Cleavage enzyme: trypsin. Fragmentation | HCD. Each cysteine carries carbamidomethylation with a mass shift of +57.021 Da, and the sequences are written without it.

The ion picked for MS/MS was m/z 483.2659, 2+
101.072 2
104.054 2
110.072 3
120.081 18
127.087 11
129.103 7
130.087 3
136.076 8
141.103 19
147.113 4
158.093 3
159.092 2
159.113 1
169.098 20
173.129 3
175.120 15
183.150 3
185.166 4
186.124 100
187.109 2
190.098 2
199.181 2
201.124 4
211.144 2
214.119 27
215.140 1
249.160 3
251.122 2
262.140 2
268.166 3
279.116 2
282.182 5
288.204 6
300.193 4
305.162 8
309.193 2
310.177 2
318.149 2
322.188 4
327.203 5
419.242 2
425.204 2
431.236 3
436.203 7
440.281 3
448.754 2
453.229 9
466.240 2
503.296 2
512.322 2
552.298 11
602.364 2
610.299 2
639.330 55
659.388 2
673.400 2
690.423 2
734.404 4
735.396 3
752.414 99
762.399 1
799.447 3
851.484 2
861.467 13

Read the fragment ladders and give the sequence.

At charge 2+, a precursor m/z of 483.2659 gives a neutral mass of 964.517 Da.

The y series is read from the C-terminus and starts from water plus a proton (19.018):
y1 175.120: +156.102 = R
y2 322.188: +147.068 = F
y3 453.229: +131.041 = M
y4 552.298: +99.069 = V
y5 639.330: +87.032 = S
y6 752.414: +113.084 = L/I
y7 851.484: +99.070 = V
How far from the last y ion to MH+? 114.04 = N

Here is the b series, read from the N-terminus and starting from a proton (1.007):
b2 214.119: +213.112 = maybe G + R, or N + V; order not shown
b3 327.203: +113.084 = L/I

Record: peptide NVLSVMFR, matched; mass 964.516 Da, calculated. These steps cannot tell L from I.

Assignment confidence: 0.99
Peak assignments: 186.124 -> a2, 752.414 -> y6, 639.330 -> y5, 214.119 -> b2, 169.098 -> int SV-H2O, 120.081 -> F immonium, 175.120 -> y1, 552.298 -> y4, 453.229 -> y3, 305.162 -> y2-NH3, 436.203 -> y3-NH3, 282.182 -> int VLS-H2O, 327.203 -> b3, 734.404 -> y6-H2O, 322.188 -> y2, 201.124 -> int LS, 300.193 -> int VLS, 431.236 -> int LSVM, 173.129 -> int LS-CO, 158.093 -> y1-NH3, 310.177 -> b3-NH3, 251.122 -> int MF-CO, 187.109 -> int SV, 318.149 -> int SVM, 279.116 -> int MF, 851.484 -> y7, 104.054 -> M immonium, 309.193 -> b3-H2O, 159.113 -> int SV-CO